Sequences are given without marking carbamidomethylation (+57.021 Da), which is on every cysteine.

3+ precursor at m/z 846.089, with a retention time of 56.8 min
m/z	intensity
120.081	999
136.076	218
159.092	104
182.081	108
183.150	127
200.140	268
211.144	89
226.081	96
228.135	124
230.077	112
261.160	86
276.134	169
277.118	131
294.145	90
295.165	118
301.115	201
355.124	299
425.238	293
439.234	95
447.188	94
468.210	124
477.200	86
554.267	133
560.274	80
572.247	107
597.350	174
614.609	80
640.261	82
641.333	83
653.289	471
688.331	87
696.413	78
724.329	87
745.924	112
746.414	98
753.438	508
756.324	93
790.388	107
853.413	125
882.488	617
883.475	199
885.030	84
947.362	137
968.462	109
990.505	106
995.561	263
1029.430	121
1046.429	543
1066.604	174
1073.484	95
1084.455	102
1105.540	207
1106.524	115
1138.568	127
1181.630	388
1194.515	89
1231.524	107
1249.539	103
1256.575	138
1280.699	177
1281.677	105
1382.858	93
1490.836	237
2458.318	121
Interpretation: YPTYDFCVPIVDAIEGVTHALR
Est. probability: 0.99
Close rivals: none found
Modifications: only the fixed ones
Elemental formula: C116H174N28O34S
Calculated monoisotopic mass: 2535.2468 Da
Bond coverage: 12 of 21
Protein match: Glutamate--tRNA ligase, cytoplasmic (GUS1, P46655)
Residues: 379-400
Taxon: Saccharomyces cerevisiae
Peak identities: 597.350 y5, 696.413 y6, 753.438 y7, 882.488 y8, 995.561 y9, 1066.604 y10, 1181.630 y11, 1280.699 y12, 1490.836 y14, 745.924 y14^2+, 1138.568 y20^2+, 640.261 b5, 947.362 b7, 1046.429 b8, 1256.575 b10, 183.150 int(PI-CO), 211.144 int(PI), 425.238 int(PIVD), 477.200 int(PTYD), 120.081 Imm-F, 136.076 Imm-Y

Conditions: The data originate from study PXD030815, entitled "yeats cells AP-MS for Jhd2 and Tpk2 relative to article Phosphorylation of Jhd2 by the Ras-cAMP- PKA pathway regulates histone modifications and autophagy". The sample under study is from Saccharomyces cerevisiae. Sample conditions: material: affinity-purified protein complexes from cell lysate; medium: YPD rich medium; time: grown to OD600 1.0; extract: anti-FLAG or IgG bead affinity purification, on-bead trypsin digest. Cleavage enzyme: trypsin. Fragmentation by HCD; spectra measured on Q Exactive HF.